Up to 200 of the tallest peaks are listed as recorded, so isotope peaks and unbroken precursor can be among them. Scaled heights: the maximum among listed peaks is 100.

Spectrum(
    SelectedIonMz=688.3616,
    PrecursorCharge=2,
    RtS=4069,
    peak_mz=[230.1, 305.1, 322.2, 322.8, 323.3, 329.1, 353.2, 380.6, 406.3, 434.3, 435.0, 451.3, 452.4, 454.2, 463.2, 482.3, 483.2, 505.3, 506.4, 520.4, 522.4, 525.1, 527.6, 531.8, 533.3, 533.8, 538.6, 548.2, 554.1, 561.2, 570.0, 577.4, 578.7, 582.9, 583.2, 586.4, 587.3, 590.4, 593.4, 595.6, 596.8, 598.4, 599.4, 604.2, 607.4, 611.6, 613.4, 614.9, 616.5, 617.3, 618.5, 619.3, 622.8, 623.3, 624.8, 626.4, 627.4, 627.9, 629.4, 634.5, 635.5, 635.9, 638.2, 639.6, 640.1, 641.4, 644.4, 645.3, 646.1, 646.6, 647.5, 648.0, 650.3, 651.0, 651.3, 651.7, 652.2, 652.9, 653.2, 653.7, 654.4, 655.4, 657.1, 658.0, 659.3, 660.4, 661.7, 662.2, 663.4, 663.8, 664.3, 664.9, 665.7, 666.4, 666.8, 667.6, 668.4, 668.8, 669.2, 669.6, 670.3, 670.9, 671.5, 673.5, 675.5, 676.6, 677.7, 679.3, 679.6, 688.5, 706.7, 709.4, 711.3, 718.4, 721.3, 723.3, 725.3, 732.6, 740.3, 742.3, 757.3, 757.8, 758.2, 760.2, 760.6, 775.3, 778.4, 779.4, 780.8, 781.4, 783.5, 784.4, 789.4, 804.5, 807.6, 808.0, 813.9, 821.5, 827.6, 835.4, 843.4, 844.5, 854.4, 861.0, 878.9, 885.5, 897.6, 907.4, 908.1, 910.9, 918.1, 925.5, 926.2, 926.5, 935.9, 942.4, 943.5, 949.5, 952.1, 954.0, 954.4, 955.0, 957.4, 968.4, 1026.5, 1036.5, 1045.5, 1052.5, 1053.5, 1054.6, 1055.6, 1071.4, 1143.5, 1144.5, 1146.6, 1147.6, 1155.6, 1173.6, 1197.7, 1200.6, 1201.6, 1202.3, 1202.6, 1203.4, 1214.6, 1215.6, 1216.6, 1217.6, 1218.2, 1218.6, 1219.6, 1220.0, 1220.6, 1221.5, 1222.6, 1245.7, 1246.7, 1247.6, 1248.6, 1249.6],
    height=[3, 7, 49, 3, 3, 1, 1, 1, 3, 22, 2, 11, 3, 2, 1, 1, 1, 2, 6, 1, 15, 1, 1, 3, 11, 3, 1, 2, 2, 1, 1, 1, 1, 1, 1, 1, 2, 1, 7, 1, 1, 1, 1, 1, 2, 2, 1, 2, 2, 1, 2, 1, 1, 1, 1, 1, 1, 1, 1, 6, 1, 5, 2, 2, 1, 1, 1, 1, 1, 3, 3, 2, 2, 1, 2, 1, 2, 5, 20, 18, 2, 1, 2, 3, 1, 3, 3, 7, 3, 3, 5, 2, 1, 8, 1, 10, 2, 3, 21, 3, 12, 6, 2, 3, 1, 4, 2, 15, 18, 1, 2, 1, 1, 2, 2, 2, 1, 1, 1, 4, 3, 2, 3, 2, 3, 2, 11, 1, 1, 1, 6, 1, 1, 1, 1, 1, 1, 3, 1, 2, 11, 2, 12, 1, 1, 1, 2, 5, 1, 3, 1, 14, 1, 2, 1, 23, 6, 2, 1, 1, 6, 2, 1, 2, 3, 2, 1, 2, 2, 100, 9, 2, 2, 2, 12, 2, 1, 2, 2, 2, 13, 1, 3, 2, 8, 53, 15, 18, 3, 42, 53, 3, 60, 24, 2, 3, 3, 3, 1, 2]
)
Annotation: y(2) +FR at 322.2; y(3) +E at 451.3; y(6) +GSF at 742.3; y(7) +T at 843.4; y(8) +V at 942.4; b(1) +(+304.21)-E at 434.3; b(2) +V at 533.3; b(3) +T at 634.5; b(5) +GS at 778.4; b(6) +F at 925.5; b(7) +E at 1054.6; b(8) +F at 1201.6; b(4)-H2O at 673.5; b(6)-H2O at 907.4; a(1) at 406.3; a(2) at 505.3; a(7) at 1026.5; a(8) at 1173.6; p-H2O^2 at 679.6; y(3) iso1 at 452.4; b(3) iso1 at 635.5; b(5) iso1 at 779.4; y(7) iso1 at 844.5; y(8) iso1 at 943.5; b(7) iso1 at 1055.6
Sequences that fit:
* (+304.21)-EVTGSFEFR, 99%
Elemental formula: C56[13C]7H95N13[15N]2O19
Error: -1.3 ppm
Cleavages seen: 7 of 8
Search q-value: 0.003
Species: Streptomyces formicae
Neutral mass: 1374.709 Da
Order not shown by the fragments: G4-S5

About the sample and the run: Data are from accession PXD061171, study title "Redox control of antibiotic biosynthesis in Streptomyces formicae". Sample organism: Streptomyces formicae. Proteins were cut into peptides with trypsin. Instrument used: Orbitrap Eclipse. Fragmentation used: CID. MS2 resolution: low (0.5 m/z tolerance).